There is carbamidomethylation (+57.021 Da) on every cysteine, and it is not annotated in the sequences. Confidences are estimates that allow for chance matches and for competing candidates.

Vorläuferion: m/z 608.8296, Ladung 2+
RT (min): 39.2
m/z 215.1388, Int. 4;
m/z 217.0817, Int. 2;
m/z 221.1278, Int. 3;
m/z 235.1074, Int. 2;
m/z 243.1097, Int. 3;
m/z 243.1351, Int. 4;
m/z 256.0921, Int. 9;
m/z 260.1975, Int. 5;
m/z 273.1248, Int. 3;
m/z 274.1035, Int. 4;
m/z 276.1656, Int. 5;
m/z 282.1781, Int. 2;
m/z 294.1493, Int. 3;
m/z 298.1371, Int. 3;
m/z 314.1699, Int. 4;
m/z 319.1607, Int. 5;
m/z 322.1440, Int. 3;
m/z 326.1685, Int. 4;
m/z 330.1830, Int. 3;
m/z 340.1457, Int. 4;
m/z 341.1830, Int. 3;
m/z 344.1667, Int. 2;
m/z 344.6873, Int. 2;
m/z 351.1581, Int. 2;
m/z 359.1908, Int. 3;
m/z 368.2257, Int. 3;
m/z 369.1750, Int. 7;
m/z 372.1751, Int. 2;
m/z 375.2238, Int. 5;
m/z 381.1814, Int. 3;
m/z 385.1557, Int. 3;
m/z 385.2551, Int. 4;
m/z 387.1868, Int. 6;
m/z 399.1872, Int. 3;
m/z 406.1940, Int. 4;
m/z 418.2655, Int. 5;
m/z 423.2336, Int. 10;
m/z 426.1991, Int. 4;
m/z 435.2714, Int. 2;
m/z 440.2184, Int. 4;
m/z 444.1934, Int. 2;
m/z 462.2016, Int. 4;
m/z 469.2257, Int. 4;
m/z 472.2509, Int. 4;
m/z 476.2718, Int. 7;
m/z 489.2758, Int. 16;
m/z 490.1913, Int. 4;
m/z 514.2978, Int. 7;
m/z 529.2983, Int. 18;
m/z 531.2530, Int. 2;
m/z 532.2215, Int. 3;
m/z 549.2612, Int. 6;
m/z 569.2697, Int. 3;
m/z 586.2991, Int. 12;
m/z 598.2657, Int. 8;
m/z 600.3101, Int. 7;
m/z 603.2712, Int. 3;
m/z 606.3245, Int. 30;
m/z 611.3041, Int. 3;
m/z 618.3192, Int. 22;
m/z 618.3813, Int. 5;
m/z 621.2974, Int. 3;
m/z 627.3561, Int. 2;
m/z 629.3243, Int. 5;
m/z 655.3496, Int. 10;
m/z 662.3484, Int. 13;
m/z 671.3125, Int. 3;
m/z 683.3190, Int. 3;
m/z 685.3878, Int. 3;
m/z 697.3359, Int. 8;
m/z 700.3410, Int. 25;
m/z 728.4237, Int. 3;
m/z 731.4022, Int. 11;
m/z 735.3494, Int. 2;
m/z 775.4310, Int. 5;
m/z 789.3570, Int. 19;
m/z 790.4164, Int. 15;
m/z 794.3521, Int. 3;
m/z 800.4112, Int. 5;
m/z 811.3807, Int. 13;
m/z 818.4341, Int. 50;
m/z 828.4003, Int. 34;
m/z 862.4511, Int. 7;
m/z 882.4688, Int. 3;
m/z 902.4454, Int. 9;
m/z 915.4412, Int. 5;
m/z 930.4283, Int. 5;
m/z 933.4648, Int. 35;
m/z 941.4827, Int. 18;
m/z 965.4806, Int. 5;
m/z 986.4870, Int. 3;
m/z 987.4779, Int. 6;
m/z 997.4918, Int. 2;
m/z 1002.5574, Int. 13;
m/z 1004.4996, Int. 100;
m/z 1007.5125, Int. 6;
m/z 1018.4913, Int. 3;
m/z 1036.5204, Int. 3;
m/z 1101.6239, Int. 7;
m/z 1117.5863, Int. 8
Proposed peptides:
* VIADSIENLSR: secure
Molecular formula: C51H89N15O19; Error: -1.0 ppm; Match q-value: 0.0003; Neutral mass: 1215.645 Da
What each peak is: 472.25 is y4-NH3, 489.28 is y4, 600.31 is precursor-NH3^2, 618.32 is y5, 731.40 is y6, 818.43 is y7, 933.46 is y8, 986.49 is y9-H2O, 987.48 is y9-NH3, 1004.50 is y9, 1117.59 is y10
Another precursor seems to contribute: GSELQNYFTR (2+, m/z 607.79): 274.10 is b3, 276.17 is y2, 387.19 is b4, 423.23 is y3, 586.30 is y4, 700.34 is y5, 828.40 is y6, 941.48 is y7

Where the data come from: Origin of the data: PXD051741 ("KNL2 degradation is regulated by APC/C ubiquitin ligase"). The sample material stems from Arabidopsis thaliana. The sample: extract: IgG bead affinity purification, in-gel tryptic digest. Protease used: trypsin. Spectra from maXis.